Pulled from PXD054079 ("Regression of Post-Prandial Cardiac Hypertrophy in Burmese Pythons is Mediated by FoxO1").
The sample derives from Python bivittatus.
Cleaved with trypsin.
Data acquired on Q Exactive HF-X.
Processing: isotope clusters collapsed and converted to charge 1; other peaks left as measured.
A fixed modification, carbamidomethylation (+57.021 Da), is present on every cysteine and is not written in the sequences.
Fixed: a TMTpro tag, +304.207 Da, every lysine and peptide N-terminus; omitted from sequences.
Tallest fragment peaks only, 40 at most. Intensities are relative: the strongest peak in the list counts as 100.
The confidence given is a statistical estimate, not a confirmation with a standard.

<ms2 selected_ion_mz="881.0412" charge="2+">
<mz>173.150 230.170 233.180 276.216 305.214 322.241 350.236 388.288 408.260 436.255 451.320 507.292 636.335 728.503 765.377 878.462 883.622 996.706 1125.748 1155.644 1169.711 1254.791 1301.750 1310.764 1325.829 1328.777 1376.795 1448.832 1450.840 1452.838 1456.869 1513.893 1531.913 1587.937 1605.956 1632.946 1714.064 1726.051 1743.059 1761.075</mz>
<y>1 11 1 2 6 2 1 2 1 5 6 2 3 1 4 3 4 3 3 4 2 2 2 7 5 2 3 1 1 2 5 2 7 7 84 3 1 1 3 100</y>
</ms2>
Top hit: AMEEIKK
Reliability: very low, 25%
Other candidates: MAEEKIK [very low, 25%]; AMEEKIK [very low, 25%]
Measured neutral mass: 1760.068 Da
Identified fragments under the best match:
ion	m/z
y(1)	451.32
y(2)	883.62
y(3)	996.71
y(4)	1125.75
y(5)	1254.79
b(2)	507.29
b(3)	636.34
b(4)	765.38
b(5)	878.46
b(6)	1310.76
precursor	1761.08
whole tag	305.21